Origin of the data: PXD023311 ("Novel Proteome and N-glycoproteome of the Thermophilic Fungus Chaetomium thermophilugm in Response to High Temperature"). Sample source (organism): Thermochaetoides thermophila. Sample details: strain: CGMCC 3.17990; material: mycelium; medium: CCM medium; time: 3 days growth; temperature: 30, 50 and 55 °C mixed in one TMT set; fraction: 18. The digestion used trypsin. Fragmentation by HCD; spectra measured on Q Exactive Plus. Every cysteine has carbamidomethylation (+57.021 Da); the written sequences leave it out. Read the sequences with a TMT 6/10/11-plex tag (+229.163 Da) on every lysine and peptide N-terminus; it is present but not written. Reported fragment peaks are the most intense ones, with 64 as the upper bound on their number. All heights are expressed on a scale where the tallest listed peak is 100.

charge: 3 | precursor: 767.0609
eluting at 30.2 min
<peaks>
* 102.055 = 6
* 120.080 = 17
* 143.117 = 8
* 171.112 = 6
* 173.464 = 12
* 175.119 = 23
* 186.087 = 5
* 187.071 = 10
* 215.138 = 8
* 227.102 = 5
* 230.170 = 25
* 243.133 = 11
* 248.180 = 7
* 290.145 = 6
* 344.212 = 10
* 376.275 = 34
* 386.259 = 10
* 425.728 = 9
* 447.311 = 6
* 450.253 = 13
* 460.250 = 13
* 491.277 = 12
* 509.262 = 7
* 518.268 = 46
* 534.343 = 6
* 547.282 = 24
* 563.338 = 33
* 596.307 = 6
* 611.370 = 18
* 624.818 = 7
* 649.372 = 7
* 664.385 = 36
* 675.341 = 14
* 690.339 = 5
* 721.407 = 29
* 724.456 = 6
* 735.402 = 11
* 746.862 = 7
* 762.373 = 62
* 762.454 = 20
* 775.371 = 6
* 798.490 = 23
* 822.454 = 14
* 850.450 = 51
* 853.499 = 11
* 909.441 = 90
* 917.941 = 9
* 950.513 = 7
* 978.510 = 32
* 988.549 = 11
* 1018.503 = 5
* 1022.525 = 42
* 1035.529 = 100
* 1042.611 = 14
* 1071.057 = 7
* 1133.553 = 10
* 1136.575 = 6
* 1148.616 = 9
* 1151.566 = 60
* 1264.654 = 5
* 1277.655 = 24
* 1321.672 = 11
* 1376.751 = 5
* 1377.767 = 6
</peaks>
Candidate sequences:
1. GYITGEQGIEIFSQSGLDR (confidence 99%)
Modified residues: only the fixed ones | Molecular formula: C98[13C]4H160N25[15N]O34 | Calculated mass: 2298.1695 Da | Precursor error: -3.7 ppm | Explained intensity: 70% | Bond coverage: 16 of 18 | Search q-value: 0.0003 | Protein's organism: Chaetomium thermophilum | Measured neutral mass: 2298.161 Da | Order taken from the database: G1-Y2, G16-L17
Peak labels:
- 175.119: y1
- 290.145: y2
- 460.250: y4
- 547.282: y5
- 675.341: y6
- 762.373: y7
- 909.441: y8
- 1022.525: y9
- 1151.566: y10
- 1264.654: y11
- 1321.672: y12
- 450.253: b2
- 563.338: b3
- 664.385: b4
- 721.407: b5
- 850.450: b6
- 978.510: b7
- 1035.529: b8
- 1148.616: b9
- 1277.655: b10
- 1133.553: y10-18
- 1018.503: b8-17
- 822.454: a6
- 950.513: a7
- 143.117: internal GI-28
- 171.112: internal GI
- 186.087: internal QG
- 187.071: internal GE
- 215.138: internal IT
- 243.133: internal IE
- 102.055: Imm-E
- 120.080: Imm-F
- 230.170: whole tag